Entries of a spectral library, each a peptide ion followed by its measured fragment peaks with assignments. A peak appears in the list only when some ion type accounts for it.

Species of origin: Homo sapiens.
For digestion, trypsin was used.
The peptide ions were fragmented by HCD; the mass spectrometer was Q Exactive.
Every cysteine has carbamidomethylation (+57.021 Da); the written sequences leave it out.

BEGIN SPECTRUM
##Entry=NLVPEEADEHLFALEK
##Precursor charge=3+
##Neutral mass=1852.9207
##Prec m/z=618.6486
     peak_mz     Relative   annotation
      200.14          818           a2
      228.13          649           b2
      258.14          112       y2-H2O
      276.16          109           y2
      327.20          421           b3
      356.14          150 internal PEE
      460.28          118           y4
      509.92          118      y13(3+)
      607.35          181           y5
      651.33          164      y11(2+)
      764.37          999      y13(2+)
      813.91          155      y14(2+)
      857.49          118           y7
      986.54          119           y8
     1101.56          128           y9
     1172.60          161          y10
     1301.64          224          y11
END SPECTRUM
Confidence: almost certain, 99%

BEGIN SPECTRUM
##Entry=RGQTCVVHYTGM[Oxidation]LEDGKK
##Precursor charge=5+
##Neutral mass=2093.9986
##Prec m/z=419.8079
     peak_mz     Relative   annotation
      213.12          234   b4-H2O(2+)
      214.13          983           b2
      314.19          295           a3
      332.23          679           y3
      342.19          979           b3
      425.22          452       b4-H2O
      426.21          278       b4-NH3
      432.21          243      y11(3+)
      443.24          753           b4
      447.26          999           y4
      465.23          261      y12(3+)
      497.74          238       y9(2+)
      498.25          328      y13(3+)
      558.29          653       y5-H2O
      576.30          920           y5
      621.30          623  b11-H2O(2+)
      647.81          423      y11(2+)
      689.38          760           y6
END SPECTRUM
Confidence: almost certain, 99%

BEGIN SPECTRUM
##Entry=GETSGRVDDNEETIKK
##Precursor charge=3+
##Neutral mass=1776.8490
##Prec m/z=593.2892
     peak_mz     Relative   annotation
      187.07          343           b2
      257.20           20       y2-H2O
      275.21           84           y2
      288.12           68           b3
      388.29           19           y3
      431.24           24       y7(2+)
      488.75           28       y8(2+)
      489.34           76           y4
      531.27           96      y14(3+)
      531.61          104  y14(3+) 13C
      587.29          305 precursor-H2O(3+)
      588.27           89           b6
      618.39           81           y5
      702.36          161      y12(2+)
      737.37           98  y13-NH3(2+)
      745.88          349      y13(2+)
      784.36           18       b8-H2O
      787.39          111  y14-H2O(2+)
      787.89          165  y14-NH3(2+)
      796.40          999      y14(2+)
      802.36           20           b8
      861.46           63           y7
      917.41           43           b9
      976.49           53           y8
     1031.44           21          b10
END SPECTRUM
Confidence: almost certain, 99%